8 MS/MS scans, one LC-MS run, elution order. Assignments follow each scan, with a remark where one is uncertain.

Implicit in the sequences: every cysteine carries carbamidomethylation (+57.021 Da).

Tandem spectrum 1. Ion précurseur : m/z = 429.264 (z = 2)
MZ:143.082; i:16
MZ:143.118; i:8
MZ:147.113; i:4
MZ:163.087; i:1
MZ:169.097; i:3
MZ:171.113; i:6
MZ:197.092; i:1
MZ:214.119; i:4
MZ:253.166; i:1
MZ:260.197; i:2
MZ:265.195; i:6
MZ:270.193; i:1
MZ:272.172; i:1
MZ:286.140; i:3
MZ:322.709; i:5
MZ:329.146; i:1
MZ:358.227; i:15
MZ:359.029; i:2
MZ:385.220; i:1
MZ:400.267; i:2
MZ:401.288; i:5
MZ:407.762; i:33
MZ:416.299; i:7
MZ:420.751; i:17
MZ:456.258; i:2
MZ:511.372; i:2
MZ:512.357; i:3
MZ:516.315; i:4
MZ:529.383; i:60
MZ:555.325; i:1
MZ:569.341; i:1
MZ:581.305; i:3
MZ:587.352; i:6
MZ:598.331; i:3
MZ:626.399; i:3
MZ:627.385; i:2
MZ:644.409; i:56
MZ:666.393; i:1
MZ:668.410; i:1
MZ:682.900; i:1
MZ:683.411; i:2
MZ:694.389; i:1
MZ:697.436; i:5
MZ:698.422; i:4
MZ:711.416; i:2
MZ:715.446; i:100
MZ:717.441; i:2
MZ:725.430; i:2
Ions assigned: 147.113 (y1 +K) | 260.197 (y2 +L) | 416.299 (y3 +R) | 529.383 (y4 +L) | 265.195 (y4 2+) | 644.409 (y5 +D) | 322.709 (y5 2+) | 715.446 (y6 +A) | 358.227 (y6 2+) | 143.082 (b1 +[Carbamyl]-V) | 214.119 (b2 +A) | 329.146 (b3 +D) | 598.331 (b5 +LR) | 711.416 (b6 +L) | 511.372 (y4-H2O) | 512.357 (y4-NH3) | 626.399 (y5-H2O) | 627.385 (y5-NH3) | 697.436 (y6-H2O) | 698.422 (y6-NH3) | 581.305 (b5-NH3) | 694.389 (b6-NH3) | 420.751 (precursor-NH3 2+) | 270.193 (int LR) | 385.220 (int DLR) | 456.258 (int ADLR)
Best match: [Carbamyl]-VADLRLK 60%

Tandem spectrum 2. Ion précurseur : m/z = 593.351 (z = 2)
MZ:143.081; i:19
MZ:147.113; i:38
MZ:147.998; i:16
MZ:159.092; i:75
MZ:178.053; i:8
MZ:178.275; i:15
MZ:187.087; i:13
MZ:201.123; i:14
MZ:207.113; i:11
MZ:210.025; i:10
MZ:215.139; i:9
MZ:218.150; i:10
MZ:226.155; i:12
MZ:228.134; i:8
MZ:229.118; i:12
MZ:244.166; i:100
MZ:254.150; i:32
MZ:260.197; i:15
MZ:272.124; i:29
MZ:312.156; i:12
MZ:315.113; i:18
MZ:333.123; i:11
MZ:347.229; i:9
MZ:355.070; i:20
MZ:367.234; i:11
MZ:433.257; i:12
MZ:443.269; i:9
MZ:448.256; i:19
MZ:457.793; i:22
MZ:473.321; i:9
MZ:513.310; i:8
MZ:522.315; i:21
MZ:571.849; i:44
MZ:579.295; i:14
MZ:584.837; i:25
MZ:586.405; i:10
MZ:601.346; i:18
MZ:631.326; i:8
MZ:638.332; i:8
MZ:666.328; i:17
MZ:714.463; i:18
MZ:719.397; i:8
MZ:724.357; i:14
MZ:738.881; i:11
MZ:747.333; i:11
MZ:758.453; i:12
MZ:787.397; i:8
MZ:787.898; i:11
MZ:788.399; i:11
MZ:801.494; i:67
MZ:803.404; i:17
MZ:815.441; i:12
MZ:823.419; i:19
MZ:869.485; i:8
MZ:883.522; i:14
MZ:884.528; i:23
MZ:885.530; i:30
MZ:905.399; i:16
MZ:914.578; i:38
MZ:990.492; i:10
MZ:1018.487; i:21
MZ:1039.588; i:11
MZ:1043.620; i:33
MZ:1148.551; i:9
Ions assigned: 147.113 (y1 +K) | 218.150 (y2 +A) | 473.321 (y4 +RV) | 586.405 (y5 +L) | 714.463 (y6 +Q) | 801.494 (y7 +S) | 914.578 (y8 +L) | 457.793 (y8 2+) | 1043.620 (y9 +E) | 522.315 (y9 2+) | 143.081 (b1 +[Carbamyl]-V) | 272.124 (b2 +E) | 869.485 (b7) | 1039.588 (b9 +VA) | 201.123 (y2-NH3) | 513.310 (y9-H2O 2+) | 584.837 (precursor-NH3 2+)
Best match: [Carbamyl]-VELSQLRVAK 85%

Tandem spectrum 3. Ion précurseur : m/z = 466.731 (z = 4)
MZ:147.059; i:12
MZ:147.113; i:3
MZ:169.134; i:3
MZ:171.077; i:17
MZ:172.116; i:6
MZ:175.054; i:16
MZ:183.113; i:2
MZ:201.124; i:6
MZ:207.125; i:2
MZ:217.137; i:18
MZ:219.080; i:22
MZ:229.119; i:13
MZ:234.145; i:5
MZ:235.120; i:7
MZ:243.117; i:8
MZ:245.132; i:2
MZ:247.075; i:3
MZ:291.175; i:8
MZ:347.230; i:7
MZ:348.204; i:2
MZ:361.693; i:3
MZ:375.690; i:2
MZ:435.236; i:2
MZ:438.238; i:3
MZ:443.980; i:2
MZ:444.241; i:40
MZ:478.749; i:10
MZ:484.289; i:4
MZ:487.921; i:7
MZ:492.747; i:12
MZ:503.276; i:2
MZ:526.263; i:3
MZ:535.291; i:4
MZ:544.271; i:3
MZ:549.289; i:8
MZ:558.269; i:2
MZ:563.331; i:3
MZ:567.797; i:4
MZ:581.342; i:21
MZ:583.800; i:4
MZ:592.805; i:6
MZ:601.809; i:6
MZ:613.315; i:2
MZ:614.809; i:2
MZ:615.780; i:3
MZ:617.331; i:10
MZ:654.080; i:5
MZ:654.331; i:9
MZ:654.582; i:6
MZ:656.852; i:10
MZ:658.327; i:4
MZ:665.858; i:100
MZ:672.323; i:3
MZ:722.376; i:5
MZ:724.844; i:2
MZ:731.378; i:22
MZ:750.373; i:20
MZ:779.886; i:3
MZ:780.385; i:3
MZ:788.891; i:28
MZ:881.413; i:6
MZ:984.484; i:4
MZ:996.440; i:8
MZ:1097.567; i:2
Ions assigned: 147.113 (y1 +K) | 234.145 (y2 +S) | 347.230 (y3 +L) | 484.289 (y4 +H) | 581.342 (y5 +P) | 291.175 (y5 2+) | 503.276 (y8 2+ +RMH) | 567.797 (y9 2+ +E) | 617.331 (y10 2+ +V) | 665.858 (y11 2+ +P) | 444.241 (y11 3+) | 731.378 (y12 2+ +M) | 487.921 (y12 3+) | 788.891 (y13 2+ +D) | 526.263 (y13 3+) | 175.054 (b1 +[Carbamyl]-M) | 563.331 (y5-H2O) | 656.852 (y11-H2O 2+) | 722.376 (y12-H2O 2+) | 779.886 (y13-H2O 2+) | 780.385 (y13-NH3 2+) | 147.059 (a1) | 183.113 (int LS-H2O) | 201.124 (int LS) | 207.125 (int HP-CO) | 219.080 (int DM-CO) | 229.119 (int ID) | 235.120 (int HP) | 247.075 (int DM) | 348.204 (int PHL) | 435.236 (int PHLS) | 613.315 (int PVERM) | 750.373 (int PVERMH)
Best match: [Carbamyl]-MIDMPVERMHPHLSK 90%

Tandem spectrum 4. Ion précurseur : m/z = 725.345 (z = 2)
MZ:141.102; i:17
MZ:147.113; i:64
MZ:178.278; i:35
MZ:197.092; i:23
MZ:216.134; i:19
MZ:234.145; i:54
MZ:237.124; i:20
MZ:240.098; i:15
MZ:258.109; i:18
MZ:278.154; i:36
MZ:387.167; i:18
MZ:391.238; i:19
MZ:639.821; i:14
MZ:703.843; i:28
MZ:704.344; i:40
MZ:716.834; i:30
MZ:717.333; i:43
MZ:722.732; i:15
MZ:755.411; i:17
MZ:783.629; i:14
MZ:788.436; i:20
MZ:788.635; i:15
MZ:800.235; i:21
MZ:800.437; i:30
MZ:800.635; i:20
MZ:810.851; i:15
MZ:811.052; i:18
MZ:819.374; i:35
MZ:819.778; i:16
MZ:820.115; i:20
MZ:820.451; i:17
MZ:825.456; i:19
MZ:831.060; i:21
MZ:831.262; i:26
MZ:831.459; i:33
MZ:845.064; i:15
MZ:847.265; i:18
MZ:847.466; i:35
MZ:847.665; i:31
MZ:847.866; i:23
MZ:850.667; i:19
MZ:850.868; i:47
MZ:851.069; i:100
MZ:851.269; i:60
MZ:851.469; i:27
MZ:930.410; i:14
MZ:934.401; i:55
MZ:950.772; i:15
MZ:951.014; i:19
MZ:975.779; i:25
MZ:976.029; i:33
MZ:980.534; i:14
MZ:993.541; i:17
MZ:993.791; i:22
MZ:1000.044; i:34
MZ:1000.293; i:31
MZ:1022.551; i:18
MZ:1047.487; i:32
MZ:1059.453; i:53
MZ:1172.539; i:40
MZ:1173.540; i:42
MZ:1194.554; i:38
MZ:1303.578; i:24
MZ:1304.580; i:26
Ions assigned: no ion series assigned
Best match: unidentified

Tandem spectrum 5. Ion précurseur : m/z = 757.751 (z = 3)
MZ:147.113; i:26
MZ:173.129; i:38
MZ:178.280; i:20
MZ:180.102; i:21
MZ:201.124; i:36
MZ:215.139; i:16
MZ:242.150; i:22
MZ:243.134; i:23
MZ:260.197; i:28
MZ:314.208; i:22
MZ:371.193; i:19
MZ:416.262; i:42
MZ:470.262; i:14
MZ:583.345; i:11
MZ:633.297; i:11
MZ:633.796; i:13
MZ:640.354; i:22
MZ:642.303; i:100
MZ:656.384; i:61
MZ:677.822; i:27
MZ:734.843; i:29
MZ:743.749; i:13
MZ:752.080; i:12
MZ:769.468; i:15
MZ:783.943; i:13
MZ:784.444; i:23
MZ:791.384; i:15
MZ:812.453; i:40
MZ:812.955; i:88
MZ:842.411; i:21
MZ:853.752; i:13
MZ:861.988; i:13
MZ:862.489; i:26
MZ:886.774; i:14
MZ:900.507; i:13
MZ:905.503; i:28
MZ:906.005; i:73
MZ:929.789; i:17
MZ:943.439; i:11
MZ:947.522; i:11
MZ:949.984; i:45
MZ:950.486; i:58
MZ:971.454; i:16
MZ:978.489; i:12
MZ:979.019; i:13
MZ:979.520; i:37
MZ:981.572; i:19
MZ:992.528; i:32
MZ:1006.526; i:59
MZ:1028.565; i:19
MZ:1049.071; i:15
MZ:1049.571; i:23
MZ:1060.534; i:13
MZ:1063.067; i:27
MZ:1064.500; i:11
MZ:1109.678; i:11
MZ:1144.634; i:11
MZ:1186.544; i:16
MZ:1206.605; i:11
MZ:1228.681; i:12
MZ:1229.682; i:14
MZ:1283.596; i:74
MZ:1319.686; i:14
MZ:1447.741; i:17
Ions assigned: 147.113 (y1 +K) | 656.384 (y5) | 769.468 (y6 +L) | 900.507 (y7 +M) | 1028.565 (y8 +Q) | 1228.681 (y10 +SL) | 783.943 (y13 2+ +PIQ) | 812.453 (y14 2+ +G) | 861.988 (y15 2+ +V) | 905.503 (y16 2+ +S) | 979.019 (y17 2+ +M[Oxidation]) | 201.124 (b2 +SL) | 314.208 (b3 +L) | 583.345 (b6-CH4SO) | 173.129 (a2) | 784.444 (y13 2+ isotope) | 812.955 (y14 2+ isotope) | 862.489 (y15 2+ isotope) | 906.005 (y16 2+ isotope) | 979.520 (y17 2+ isotope) | 1229.682 (y10 isotope)
Best match: SLLM[Oxidation]SVGPIQSLQMLPQQRK isolated at M+1 90%

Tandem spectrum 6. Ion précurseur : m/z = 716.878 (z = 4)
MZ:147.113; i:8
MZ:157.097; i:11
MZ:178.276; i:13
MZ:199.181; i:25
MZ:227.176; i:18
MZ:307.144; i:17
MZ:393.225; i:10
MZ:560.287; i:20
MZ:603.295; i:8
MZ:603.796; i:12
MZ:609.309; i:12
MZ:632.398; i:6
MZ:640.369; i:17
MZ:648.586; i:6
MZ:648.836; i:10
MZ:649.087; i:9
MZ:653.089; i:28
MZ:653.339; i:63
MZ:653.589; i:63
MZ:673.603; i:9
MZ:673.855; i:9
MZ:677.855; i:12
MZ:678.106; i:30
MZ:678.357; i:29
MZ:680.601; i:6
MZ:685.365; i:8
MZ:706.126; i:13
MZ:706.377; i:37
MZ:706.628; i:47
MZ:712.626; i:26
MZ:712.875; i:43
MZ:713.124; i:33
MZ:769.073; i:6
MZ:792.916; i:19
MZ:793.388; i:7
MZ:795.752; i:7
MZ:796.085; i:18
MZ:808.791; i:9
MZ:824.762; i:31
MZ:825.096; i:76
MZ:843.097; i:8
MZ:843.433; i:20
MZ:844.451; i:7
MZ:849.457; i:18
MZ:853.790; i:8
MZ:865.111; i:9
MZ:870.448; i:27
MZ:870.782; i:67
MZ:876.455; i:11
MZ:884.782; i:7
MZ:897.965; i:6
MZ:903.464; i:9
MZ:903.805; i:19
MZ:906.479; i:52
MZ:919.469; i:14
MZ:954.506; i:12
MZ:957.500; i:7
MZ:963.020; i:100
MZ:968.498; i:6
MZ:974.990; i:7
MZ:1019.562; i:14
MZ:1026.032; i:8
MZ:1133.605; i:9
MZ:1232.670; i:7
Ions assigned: 147.113 (y1 +K) | 307.144 (y2 +C) | 560.287 (y5 +PGV) | 640.369 (y11 2+) | 795.752 (y21 3+) | 824.762 (y22 3+ +S) | 870.448 (y23 3+ +H) | 653.089 (y23 4+) | 903.464 (y24 3+ +V) | 677.855 (y24 4+) | 157.097 (b1 +[Carbamyl]-I) | 393.225 (b3 +VH) | 793.388 (b14 2+) | 906.479 (b16 2+ +II) | 769.073 (b20 3+) | 897.965 (b16-NH3 2+) | 712.626 (precursor-NH3 4+) | 653.339 (y23 4+ isotope) | 653.589 (y23 4+ 2nd isotope) | 678.106 (y24 4+ isotope) | 678.357 (y24 4+ 2nd isotope) | 712.875 (precursor-NH3 4+ isotope) | 713.124 (precursor-NH3 4+ 2nd isotope) | 796.085 (y21 3+ isotope) | 825.096 (y22 3+ isotope) | 870.782 (y23 3+ isotope) | 903.805 (y24 3+ isotope)
Best match: [Carbamyl]-IVHSSMTRAIETTDIISRHLPGVCK 35%

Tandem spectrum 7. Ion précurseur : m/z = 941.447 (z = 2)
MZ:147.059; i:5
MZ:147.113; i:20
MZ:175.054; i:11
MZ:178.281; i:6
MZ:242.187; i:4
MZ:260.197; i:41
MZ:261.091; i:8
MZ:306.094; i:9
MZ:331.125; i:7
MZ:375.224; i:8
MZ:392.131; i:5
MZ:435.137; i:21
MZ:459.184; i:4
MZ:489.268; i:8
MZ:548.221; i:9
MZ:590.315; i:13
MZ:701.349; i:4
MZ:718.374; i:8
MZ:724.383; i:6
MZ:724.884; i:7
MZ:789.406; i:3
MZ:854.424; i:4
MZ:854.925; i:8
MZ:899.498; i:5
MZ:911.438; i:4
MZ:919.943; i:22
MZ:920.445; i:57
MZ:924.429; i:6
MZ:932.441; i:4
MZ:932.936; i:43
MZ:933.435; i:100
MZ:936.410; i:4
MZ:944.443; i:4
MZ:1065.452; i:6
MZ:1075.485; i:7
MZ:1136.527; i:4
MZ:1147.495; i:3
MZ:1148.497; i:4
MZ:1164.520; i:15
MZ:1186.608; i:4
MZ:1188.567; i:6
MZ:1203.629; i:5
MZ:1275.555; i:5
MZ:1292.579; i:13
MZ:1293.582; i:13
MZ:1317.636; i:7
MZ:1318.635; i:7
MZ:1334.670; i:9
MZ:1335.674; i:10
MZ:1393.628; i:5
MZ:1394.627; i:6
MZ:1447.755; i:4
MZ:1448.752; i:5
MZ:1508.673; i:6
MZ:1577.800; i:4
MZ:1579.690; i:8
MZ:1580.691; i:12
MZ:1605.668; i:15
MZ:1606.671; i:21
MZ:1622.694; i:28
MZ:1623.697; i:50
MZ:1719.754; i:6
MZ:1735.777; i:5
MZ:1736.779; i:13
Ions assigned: 147.113 (y1 +K) | 260.197 (y2 +L) | 375.224 (y3 +D) | 489.268 (y4 +N) | 590.315 (y5 +T) | 718.374 (y6 +Q) | 1203.629 (y10) | 1334.670 (y11 +M) | 1447.755 (y12 +I) | 724.383 (y12 2+) | 854.424 (y14 2+ +ME) | 175.054 (b1 +[Carbamyl]-M) | 306.094 (b2 +M) | 435.137 (b3 +E) | 548.221 (b4 +I) | 936.410 (b7 +MTR) | 1065.452 (b8 +E) | 1164.520 (b9 +V) | 1292.579 (b10 +Q) | 1393.628 (b11 +T) | 1622.694 (b13 +ND) | 1735.777 (b14 +L) | 242.187 (y2-H2O) | 701.349 (y6-NH3) | 1186.608 (y10-NH3) | 1317.636 (y11-NH3) | 1147.495 (b9-NH3) | 1275.555 (b10-NH3) | 1605.668 (b13-NH3) | 147.059 (a1) | 1136.527 (a9) | 932.441 (precursor-H2O 2+) | 932.936 (precursor-NH3 2+) | 261.091 (int ME) | 331.125 (int TND) | 459.184 (int QTND) | 724.884 (y12 2+ isotope) | 1148.497 (b9-NH3 isotope) | 1293.582 (b10 isotope) | 1318.635 (y11-NH3 isotope) | 1335.674 (y11 isotope) | 1394.627 (b11 isotope) | 1448.752 (y12 isotope) | 1606.671 (b13-NH3 isotope) | 1623.697 (b13 isotope)
Best match: [Carbamyl]-MMEIMTREVQTNDLK 90%

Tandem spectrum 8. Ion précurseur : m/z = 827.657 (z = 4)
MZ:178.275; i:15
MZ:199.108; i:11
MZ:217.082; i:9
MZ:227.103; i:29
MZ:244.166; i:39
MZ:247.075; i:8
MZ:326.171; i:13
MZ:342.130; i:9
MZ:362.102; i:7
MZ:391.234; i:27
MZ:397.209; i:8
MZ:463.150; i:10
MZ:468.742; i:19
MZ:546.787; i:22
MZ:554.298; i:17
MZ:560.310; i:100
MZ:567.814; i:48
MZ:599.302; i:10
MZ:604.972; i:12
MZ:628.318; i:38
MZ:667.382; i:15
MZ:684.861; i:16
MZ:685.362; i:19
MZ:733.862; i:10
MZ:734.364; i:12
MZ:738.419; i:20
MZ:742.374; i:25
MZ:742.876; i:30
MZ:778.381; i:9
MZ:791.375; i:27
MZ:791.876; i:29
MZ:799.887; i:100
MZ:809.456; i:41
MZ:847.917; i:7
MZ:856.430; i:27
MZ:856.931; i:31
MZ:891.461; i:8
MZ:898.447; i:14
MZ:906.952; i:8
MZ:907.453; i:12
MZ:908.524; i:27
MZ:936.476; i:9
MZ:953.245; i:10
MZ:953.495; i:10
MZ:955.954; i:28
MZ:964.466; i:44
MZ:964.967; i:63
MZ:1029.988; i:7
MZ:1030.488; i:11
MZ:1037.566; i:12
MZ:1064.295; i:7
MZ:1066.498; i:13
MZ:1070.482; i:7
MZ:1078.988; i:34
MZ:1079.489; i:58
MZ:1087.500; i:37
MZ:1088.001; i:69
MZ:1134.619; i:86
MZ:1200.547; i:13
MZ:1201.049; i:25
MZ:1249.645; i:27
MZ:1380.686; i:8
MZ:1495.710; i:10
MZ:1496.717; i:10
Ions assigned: no ion series assigned
Best match: no reliable match

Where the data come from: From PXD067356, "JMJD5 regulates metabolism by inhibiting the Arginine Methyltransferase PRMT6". The study covers Homo sapiens and Mus musculus. The study asks how the dioxygenase JMJD5 acts on its targets and identifies arginine hydroxylation of ISY1, which then inhibits PRMT6. These runs analyse ISY1 in the presence of wild-type or catalytically dead JMJD5, in triplicate, presumably to detect the JMJD5-dependent hydroxylation. The sample: genotype: JMJD5 wild type. Peptides were generated by digestion with trypsin. Recorded with HCD fragmentation (instrument: Orbitrap Fusion Lumos).